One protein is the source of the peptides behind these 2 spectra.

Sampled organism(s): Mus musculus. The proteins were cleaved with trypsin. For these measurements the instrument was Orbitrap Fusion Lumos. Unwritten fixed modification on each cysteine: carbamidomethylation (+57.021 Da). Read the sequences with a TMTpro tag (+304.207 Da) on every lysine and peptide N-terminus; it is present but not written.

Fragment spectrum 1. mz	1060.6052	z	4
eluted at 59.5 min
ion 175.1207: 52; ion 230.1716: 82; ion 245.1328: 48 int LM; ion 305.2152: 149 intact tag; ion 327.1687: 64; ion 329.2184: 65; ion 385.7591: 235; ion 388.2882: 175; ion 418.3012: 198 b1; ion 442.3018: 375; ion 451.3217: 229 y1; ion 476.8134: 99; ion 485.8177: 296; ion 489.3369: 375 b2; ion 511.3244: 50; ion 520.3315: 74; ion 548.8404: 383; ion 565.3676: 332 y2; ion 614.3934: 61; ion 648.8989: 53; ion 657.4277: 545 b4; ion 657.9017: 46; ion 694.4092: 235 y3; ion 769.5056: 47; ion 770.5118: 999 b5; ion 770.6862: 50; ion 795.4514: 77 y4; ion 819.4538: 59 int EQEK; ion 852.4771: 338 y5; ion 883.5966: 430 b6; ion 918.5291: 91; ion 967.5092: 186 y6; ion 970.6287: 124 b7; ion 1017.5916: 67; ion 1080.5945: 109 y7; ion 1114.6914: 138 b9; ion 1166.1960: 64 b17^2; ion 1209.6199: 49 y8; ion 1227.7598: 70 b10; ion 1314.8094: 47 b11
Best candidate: IAPALISSGISVVEQEKLDNLMLELDGTENK
Confidence: almost certain

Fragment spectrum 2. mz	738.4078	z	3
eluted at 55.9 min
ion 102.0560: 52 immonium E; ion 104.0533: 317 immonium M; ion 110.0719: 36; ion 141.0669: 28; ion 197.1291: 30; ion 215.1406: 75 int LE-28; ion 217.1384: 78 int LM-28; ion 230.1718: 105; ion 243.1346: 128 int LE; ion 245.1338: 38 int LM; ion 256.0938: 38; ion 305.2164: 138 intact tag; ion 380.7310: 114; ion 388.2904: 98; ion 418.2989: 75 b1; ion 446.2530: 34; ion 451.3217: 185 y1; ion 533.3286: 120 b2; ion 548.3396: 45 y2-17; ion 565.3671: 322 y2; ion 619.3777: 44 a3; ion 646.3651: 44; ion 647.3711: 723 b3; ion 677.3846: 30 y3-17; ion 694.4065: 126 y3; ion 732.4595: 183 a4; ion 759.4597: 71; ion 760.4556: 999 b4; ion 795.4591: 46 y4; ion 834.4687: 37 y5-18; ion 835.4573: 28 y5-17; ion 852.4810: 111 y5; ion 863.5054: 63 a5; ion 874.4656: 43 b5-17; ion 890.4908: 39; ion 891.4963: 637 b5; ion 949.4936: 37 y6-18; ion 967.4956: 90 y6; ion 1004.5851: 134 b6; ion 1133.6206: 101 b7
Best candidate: LDNLMLELDGTENK
Confidence: almost certain

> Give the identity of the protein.
Gamma-enolase (Eno2, P17183).

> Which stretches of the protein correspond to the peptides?
IAPALISSGISVVEQEKLDNLMLELDGTENK (73-103), LDNLMLELDGTENK (90-103).

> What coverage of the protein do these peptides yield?
Coverage: 31 of 434 residues, 7%.